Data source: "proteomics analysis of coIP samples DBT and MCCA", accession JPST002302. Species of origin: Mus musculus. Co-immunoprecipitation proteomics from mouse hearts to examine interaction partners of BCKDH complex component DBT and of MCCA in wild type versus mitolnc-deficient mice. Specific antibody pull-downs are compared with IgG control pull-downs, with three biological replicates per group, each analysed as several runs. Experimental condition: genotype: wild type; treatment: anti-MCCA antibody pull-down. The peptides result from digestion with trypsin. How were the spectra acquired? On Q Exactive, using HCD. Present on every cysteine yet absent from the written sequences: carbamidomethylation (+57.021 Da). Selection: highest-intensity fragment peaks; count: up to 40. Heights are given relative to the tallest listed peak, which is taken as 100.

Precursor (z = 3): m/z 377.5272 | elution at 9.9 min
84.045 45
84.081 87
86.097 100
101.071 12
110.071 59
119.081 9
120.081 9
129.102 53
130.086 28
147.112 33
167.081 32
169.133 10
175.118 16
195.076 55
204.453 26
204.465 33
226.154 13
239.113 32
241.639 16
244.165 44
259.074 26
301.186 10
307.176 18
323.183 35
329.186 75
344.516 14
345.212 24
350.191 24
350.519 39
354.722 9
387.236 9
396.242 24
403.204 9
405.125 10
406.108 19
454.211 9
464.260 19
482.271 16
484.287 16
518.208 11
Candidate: QM(+15.99)M(+15.99)LIHTPK [0.99]
Chemical formula: C48H83N13O14S2
Calculated mass: 1129.5624 Da
Precursor error: -2.3 ppm
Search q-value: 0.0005
Stretches of unproven order: Q1-M3
Assigned peaks:
Q-NH3 immonium: 84.045
K-NH3 immonium: 84.081
L/I immonium: 86.097
a1: 101.071
H immonium: 110.071
y1-H2O: 129.102
y1-NH3: 130.086
y1: 147.112
y2-H2O: 226.154
y4++: 241.639
y2: 244.165
b2-NH3: 259.074
y3: 345.212
y6++: 354.722
b3-H2O: 405.125
b3-NH3: 406.108
y4-H2O: 464.260
y4: 482.271
b4-H2O: 518.208